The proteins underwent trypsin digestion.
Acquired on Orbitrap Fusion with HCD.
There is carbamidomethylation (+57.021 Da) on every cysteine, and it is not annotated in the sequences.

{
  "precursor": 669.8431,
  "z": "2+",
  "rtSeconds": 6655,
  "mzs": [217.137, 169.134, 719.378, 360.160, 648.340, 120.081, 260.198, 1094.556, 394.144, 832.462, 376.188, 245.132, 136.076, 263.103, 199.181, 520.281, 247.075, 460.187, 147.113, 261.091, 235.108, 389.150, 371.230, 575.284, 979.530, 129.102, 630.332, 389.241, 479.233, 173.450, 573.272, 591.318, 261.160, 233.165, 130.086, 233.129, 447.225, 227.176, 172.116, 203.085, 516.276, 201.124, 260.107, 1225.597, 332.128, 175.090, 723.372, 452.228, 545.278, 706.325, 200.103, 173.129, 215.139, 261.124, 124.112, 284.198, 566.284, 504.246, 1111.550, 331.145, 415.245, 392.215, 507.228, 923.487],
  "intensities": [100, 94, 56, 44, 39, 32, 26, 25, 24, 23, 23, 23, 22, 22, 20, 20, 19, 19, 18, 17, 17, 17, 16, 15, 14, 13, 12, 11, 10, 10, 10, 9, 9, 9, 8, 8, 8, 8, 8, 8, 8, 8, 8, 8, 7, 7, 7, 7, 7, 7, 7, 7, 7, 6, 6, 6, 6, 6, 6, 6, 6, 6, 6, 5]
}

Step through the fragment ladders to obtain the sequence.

Since the precursor at m/z 669.8431 has charge 2+, its neutral mass is 1337.672 Da.

y series (read from the C-terminus; start 19.018, water plus a proton):
y1 147.113: +128.095 = K
y2 260.198: +113.085 = L/I
y3 389.241: +129.043 = E
y4 520.281: +131.040 = M
y5 591.318: +71.037 = A
y6 648.340: +57.022 = G
y7 719.378: +71.038 = A
y8 832.462: +113.084 = L/I
y9 979.530: +147.068 = F
y10 1094.556: +115.026 = D
y11 1225.597: +131.041 = M
Gap between the last y ion and the whole peptide (MH+): 113.08 = L/I

b fragments, read from the N-terminus, starting with one proton (1.007):
b2 245.132: +244.125 = a gap that fits F + P, or L/I + M (order open)
b3 360.160: +115.028 = D
b4 507.228: +147.068 = F

The sequence assigned to this spectrum is IMDFLAGAMEIK, and its computed mass is 1337.672 Da. Note that the steps do not separate L from I.

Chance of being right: 99%
Fragment annotation: 217.137 -> a2 | 719.378 -> y7 | 360.160 -> b3 | 648.340 -> y6 | 120.081 -> Imm-F | 260.198 -> y2 | 1094.556 -> y10 | 394.144 -> int MDF | 832.462 -> y8 | 376.188 -> int DFL | 245.132 -> b2 | 263.103 -> int DF | 520.281 -> y4 | 247.075 -> int MD | 147.113 -> y1 | 261.091 -> int ME | 235.108 -> int DF-CO | 389.150 -> int GAME | 371.230 -> y3-H2O | 979.530 -> y9 | 129.102 -> y1-H2O | 630.332 -> y6-H2O | 389.241 -> y3 | 479.233 -> a4 | 591.318 -> y5 | 261.160 -> int FL | 233.165 -> int FL-CO | 130.086 -> y1-NH3 | 447.225 -> int DFLA | 203.085 -> int AM | 260.107 -> int GAM | 1225.597 -> y11 | 332.128 -> int AME | 175.090 -> int AM-CO | 200.103 -> int AGA | 331.145 -> int AGAM | 507.228 -> b4